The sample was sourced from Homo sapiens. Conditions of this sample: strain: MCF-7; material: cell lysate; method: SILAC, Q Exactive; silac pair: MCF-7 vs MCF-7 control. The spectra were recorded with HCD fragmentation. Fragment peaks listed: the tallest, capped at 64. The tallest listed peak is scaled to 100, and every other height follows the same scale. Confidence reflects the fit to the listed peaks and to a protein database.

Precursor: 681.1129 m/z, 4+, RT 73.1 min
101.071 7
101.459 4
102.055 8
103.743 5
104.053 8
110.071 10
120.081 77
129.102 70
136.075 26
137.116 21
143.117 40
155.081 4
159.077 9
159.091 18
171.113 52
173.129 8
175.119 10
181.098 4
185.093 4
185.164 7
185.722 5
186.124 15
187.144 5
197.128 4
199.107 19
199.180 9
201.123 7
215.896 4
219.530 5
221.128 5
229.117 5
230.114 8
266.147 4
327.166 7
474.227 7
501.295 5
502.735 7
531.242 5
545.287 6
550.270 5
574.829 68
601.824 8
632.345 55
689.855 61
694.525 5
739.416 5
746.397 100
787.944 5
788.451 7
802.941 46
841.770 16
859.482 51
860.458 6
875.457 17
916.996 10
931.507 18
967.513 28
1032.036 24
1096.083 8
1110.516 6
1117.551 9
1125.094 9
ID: PTGAFGKETDLLLDDSLVSIFGNRR [very high]
Calculated mass: 2720.4133 Da; Bond coverage: 15 of 24; Protein match: Peroxiredoxin-5, mitochondrial (PRDX5, P30044); Residues whose order the peaks leave open: G3-A4, S16-R24
Interpreted peaks:
- 102.055: imm(E)
- 120.081: imm(F)
- 159.077: TG internal
- 171.113: a2
- 173.129: SL-CO internal
- 175.119: y1
- 181.098: b2-H2O
- 186.124: GK internal
- 199.107: b2
- 201.123: SL internal
- 229.117: DL internal
- 230.114: TGA internal
- 327.166: b4
- 474.227: b5
- 502.735: b10++
- 550.270: b11-H2O++
- 574.829: y10++
- 632.345: y11++
- 689.855: y12++
- 746.397: y13++
- 802.941: y14++
- 841.770: y23+++
- 859.482: y15++
- 875.457: y24+++
- 916.996: y16++
- 931.507: y8-NH3
- 967.513: y17++
- 1032.036: y18++
- 1096.083: y19++
- 1117.551: b11